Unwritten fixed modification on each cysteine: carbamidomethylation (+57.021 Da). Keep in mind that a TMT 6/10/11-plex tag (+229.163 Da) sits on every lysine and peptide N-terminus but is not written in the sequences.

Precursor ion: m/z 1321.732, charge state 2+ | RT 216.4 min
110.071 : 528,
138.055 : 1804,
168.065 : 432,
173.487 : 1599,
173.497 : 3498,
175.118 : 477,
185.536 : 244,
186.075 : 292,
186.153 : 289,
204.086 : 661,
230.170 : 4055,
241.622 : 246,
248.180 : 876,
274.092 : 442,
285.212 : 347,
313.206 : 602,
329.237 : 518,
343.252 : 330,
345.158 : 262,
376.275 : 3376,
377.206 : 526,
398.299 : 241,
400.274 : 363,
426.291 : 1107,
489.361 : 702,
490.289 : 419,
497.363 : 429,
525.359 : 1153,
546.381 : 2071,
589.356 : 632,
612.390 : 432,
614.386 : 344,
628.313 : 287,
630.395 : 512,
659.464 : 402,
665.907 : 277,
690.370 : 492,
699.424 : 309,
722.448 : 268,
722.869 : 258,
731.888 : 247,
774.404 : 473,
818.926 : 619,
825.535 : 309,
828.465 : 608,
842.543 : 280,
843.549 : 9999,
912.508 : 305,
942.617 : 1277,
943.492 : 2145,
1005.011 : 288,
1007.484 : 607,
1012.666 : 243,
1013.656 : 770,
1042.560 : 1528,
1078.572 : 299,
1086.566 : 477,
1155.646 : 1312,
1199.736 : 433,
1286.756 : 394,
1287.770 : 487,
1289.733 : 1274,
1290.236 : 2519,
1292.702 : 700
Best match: M(ox)LVSSEDVLHSWAVPSLGLK (99%)
Chemical formula: C114[13C]8H198N26[15N]2O34S
Theoretical neutral mass: 2641.4555 Da
Measured neutral mass: 2641.449 Da
Residues whose order the peaks leave open: S4-D7, V8-H10, P15-S16
Peaks accounted for: 376.28 -> y_1, 489.36 -> y_2, 546.38 -> y_3, 659.46 -> y_4, 843.55 -> y_6, 942.62 -> y_7, 1013.66 -> y_8, 1199.74 -> y_9, 1286.76 -> y_10, 377.21 -> b_1, 490.29 -> b_2, 589.36 -> b_3, 1007.48 -> b_7, 825.54 -> y_6-H2O, 426.29 -> b_2-CH4SO, 525.36 -> b_3-CH4SO, 612.39 -> b_4-CH4SO, 699.42 -> b_5-CH4SO, 828.47 -> b_6-CH4SO, 943.49 -> b_7-CH4SO, 1042.56 -> b_8-CH4SO, 1155.65 -> b_9-CH4SO, 1292.70 -> b_10-CH4SO, 1289.73 -> parent-CH4SO^2, 345.16 -> internal SWA, 110.07 -> immonium H, 230.17 -> tag ion, 1287.77 -> y_10 M+1, 1290.24 -> parent-CH4SO^2 M+1

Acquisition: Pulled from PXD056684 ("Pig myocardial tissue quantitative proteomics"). The sample material stems from Sus scrofa domesticus. The sample: strain: Large White; material: myocardial tissue. Cleavage enzyme: trypsin. Acquired on Orbitrap Fusion with HCD.